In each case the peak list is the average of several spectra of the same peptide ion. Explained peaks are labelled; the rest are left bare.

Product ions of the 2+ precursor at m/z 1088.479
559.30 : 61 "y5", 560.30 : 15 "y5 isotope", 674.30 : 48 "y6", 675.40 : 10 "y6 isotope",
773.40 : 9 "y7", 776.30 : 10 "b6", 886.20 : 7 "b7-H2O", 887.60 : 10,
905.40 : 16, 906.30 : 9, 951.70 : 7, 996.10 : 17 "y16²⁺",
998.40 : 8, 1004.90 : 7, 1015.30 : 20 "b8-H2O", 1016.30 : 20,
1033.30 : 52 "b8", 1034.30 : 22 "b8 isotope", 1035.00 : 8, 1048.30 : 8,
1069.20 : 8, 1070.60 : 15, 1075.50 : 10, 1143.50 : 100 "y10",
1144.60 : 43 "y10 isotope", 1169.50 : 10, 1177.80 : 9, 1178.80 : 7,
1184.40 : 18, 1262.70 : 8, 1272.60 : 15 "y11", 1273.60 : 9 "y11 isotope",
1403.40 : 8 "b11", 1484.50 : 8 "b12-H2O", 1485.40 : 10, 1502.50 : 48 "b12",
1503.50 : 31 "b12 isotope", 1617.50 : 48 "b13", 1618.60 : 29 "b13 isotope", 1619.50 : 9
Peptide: GQWEC(cam)DQEPC(cam)LVDPAMIK - fairly high, 90%
Mods: carbamidomethylation on C5 and carbamidomethylation on C10; Theoretical neutral mass: 2174.9435 Da; Cleavages seen: 7 of 17

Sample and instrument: Source organism: Rattus norvegicus. The experiment used CID for fragmentation. Fragment masses are of low resolution, good to about 0.5 m/z.